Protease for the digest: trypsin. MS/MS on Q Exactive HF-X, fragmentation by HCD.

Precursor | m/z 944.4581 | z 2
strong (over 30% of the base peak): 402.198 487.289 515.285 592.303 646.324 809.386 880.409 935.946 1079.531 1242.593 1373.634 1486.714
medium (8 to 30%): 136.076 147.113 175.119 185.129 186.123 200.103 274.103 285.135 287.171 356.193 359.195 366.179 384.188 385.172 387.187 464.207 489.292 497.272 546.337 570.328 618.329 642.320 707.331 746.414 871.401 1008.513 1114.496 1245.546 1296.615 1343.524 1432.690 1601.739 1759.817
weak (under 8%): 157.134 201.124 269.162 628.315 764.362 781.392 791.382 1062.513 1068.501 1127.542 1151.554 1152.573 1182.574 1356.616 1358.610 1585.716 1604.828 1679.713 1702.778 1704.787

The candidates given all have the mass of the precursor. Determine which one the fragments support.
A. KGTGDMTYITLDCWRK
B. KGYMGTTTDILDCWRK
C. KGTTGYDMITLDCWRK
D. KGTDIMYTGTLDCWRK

Choose D, KGTDIMYTGTLDCWRK. b and y ions matched: 14 for A, 12 for B, 14 for C and 22 for D.

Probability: 99%
Assigned peaks:
* 1242.593 = y10
* 880.409 = y15^2
* 1373.634 = y11
* 935.946 = precursor-NH3^2
* 402.198 = b4
* 1079.531 = y9
* 592.303 = y4
* 515.285 = b5
* 646.324 = b6
* 1486.714 = y12
* 809.386 = b7
* 487.289 = a5
* 871.401 = b15^2
* 384.188 = b4-H2O
* 1296.615 = b12
* 1759.817 = y15
* 387.187 = int(GTDI)
* 136.076 = Y immonium
* 186.123 = b2
* 707.331 = y5
* 287.171 = b3
* 497.272 = b5-H2O
* 618.329 = a6
* 274.103 = int(GTD)
* 385.172 = b4-NH3
* 147.113 = y1
* 1601.739 = y13
* 489.292 = y3
* 628.315 = b6-H2O
* 791.382 = b7-H2O
* 781.392 = a7
* 1062.513 = y9-NH3
* 1068.501 = b10
* 1356.616 = y11-NH3
* 269.162 = b3-H2O
* 1585.716 = b14
* 1702.778 = y14